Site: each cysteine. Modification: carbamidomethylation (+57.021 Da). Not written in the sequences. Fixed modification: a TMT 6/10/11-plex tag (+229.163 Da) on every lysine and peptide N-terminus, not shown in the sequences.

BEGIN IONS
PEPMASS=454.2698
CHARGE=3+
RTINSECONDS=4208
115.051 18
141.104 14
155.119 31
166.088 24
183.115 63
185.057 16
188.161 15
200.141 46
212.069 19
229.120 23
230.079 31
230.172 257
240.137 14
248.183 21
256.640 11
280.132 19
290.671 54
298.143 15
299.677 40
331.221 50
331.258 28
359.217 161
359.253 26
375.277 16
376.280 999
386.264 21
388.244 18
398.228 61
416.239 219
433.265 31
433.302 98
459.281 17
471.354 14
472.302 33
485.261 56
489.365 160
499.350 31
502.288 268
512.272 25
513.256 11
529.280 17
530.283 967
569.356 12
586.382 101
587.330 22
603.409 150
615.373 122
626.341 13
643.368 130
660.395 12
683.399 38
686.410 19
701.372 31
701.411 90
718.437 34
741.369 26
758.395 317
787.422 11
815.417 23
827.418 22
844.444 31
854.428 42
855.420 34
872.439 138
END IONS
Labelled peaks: 376.280: y(1) +K | 489.365: y(2) +I | 603.409: y(3) +N | 718.437: y(4) +D | 359.217: b(1) +E | 416.239: b(2) +G | 530.283: b(3) +N | 643.368: b(4) +L | 758.395: b(5) +D | 872.439: b(6) +N | 359.253: y(1)-NH3 | 471.354: y(2)-H2O | 586.382: y(3)-NH3 | 701.411: y(4)-NH3 | 398.228: b(2)-H2O | 512.272: b(3)-H2O | 513.256: b(3)-NH3 | 626.341: b(4)-NH3 | 741.369: b(5)-NH3 | 854.428: b(6)-H2O | 855.420: b(6)-NH3 | 331.221: a(1) | 388.244: a(2) | 502.288: a(3) | 615.373: a(4) | 844.444: a(6) | 229.120: int(LD) | 230.079: int(DN) | 230.172: intact tag
Match: EGNLDNIK [very strong, 99%]
PTMs: only the fixed ones | Molecular formula: C53[13C]8H103N13[15N]2O19 | Monoisotopic mass: 1359.7764 Da | Precursor mass error: +8.2 ppm | Intensity explained: 83% | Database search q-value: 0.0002 | Protein match: Ribonuclease J (rnj, B8FQY7) | Protein positions: 108-115 | Observed mass: 1359.788 Da

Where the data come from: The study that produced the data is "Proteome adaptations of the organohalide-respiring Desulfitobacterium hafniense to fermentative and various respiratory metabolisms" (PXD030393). Sampled organism(s): Desulfitobacterium hafniense DCB-2. The peptides result from digestion with trypsin. Fragmentation was carried out by HCD, with Orbitrap Fusion Lumos as the instrument.